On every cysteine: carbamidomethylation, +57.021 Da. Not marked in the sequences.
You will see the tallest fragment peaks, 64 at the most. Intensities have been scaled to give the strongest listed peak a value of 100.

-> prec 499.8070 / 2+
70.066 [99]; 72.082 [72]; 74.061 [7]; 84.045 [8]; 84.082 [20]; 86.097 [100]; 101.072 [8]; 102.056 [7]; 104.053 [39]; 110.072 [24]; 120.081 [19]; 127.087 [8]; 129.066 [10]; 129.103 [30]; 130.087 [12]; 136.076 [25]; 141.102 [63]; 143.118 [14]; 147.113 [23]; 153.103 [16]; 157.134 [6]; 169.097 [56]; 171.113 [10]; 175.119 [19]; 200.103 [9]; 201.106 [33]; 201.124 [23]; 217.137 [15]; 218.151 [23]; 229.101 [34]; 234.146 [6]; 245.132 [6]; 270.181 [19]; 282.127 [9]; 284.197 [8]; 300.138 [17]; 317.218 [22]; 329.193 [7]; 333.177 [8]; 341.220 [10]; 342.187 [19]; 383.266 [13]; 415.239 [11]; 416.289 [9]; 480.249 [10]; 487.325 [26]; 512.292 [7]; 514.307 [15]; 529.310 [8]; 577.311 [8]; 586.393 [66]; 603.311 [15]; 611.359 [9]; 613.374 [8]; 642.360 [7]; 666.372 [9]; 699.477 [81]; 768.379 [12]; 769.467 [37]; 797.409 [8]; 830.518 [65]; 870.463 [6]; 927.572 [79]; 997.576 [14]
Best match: APMIVAVVAK
ID confidence: very high
Mods: none
Molecular formula: C46H83N11O11S
Calculated monoisotopic mass: 997.5994 Da
Error: +0.0 ppm
Share of listed intensity explained: 77%
Bond coverage: 9 of 9
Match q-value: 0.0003
Observed mass: 997.599 Da
Fragment assignments:
70.066: Imm-P
72.082: Imm-V
84.082: Imm-K-17
86.097: Imm-L/I
104.053: Imm-M
129.103: y1-18
130.087: y1-17
141.102: a2
143.118: int VA-28
147.113: y1
169.097: b2
171.113: int VA
201.106: int PM-28
201.124: y2-17
217.137: int MI-28
218.151: y2
229.101: int PM
245.132: int MI
270.181: int VAV
282.127: b3-18
284.197: int IVA
300.138: b3
317.218: y3
341.220: int AVVA
342.187: int PMI
383.266: int IVAV
415.239: int MIVA
416.289: y4
487.325: y5
512.292: b5
586.393: y6
611.359: int PMIVAV
699.477: y7
830.518: y8
927.572: y9

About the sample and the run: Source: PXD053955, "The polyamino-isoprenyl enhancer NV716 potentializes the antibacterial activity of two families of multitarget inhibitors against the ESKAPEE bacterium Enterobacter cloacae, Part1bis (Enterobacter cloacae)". Species: Enterobacter cloacae. The sample: strain: ATCC 23355; material: cell lysate; extract: streptavidin enrichment of click-labelled proteins. Proteins were digested with trypsin. The mass spectrometer used for acquisition was Q Exactive Plus. Charge deconvolution was applied to those fragments whose charge was readable.